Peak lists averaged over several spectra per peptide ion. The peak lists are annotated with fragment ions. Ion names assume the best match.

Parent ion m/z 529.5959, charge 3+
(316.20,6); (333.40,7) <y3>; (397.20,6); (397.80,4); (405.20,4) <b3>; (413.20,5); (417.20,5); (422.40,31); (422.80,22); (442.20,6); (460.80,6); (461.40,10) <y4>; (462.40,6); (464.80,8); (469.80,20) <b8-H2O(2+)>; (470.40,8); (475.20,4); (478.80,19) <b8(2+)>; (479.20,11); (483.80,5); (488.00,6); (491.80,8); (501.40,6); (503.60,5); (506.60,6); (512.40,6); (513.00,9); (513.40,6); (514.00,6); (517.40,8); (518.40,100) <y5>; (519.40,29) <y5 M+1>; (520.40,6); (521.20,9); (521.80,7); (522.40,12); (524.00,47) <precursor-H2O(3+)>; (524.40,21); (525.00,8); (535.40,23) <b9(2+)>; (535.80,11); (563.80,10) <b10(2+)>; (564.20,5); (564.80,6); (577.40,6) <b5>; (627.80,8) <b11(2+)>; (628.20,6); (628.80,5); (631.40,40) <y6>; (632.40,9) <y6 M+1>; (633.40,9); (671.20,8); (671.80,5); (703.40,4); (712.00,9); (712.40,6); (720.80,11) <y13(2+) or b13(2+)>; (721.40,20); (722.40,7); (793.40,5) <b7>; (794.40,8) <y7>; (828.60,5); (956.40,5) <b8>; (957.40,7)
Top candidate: M(+15.99)KETAESYLGQSVK - near certain, 99%
Mods: oxidation on M1; Share of listed intensity explained: 49%; Residues whose order the peaks leave open: M1-E3, T4-A5, E6-S7, S12-K14

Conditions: Source organism: Danio rerio. Precursor fragmentation: CID. The fragment scans are low resolution (about ±0.5 m/z).